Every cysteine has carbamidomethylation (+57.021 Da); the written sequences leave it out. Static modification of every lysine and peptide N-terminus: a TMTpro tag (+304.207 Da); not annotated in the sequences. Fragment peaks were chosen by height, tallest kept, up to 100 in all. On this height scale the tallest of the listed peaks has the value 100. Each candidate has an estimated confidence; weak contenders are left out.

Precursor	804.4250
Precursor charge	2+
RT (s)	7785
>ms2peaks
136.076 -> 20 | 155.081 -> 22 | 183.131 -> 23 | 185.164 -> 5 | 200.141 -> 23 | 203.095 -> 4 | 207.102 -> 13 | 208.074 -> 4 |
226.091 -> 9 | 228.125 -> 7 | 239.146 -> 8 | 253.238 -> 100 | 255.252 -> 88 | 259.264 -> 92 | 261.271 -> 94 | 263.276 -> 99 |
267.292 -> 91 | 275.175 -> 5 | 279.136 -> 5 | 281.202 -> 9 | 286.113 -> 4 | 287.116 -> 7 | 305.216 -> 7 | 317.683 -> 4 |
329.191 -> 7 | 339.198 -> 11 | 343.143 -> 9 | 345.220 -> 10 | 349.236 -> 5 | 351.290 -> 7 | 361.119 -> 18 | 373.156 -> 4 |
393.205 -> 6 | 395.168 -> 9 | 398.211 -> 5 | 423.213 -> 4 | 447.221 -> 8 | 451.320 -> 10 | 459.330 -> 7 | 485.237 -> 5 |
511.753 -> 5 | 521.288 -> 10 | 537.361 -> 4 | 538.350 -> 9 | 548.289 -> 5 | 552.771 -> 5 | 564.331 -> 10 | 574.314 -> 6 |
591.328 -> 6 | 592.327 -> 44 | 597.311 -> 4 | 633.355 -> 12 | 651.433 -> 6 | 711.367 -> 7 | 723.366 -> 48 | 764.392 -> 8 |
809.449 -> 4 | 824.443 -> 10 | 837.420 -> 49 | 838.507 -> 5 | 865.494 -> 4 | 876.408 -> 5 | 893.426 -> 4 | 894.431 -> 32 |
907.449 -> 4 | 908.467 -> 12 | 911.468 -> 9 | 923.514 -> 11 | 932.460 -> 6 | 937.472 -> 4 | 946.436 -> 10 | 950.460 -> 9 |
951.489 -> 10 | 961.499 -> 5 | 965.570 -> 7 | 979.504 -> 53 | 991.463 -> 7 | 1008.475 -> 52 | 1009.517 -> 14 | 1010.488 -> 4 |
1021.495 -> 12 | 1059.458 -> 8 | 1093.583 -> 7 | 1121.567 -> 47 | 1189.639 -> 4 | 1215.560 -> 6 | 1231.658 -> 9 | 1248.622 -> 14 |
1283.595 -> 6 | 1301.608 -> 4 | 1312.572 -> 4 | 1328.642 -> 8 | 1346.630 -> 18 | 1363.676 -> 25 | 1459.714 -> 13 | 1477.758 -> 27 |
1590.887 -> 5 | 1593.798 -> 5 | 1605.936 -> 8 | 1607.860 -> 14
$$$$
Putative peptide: SEAMNGNLQNIL
Probability correct: 0.99
Mods: only the fixed ones
Monoisotopic mass: 1606.8309 Da
Share of listed intensity explained: 23%
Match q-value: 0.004
Observed mass: 1606.835 Da
Identified fragments: 521.288 [b2], 592.327 [b3], 723.366 [b4], 837.420 [b5], 894.431 [b6], 1008.475 [b7], 1121.567 [b8], 1363.676 [b10], 574.314 [b3-H2O], 876.408 [b6-H2O], 991.463 [b7-NH3], 1346.630 [b10-NH3], 1459.714 [b11-NH3], 564.331 [a3], 286.113 [int(NGN)], 305.216 [tag ion]

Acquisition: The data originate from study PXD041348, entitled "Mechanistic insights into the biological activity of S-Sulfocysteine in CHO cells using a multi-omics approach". Species of origin: Cricetulus griseus. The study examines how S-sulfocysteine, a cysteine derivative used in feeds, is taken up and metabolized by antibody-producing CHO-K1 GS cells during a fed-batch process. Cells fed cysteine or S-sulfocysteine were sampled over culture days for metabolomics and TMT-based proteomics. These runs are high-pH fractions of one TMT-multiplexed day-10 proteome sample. The sample: run type: fraction series; strain: CHO-K1 GS; material: cells; extract: tryptic peptides, high pH reversed-phase fraction; fraction: fraction 2. For digestion, trypsin was used. Instrument | timsTOF Pro.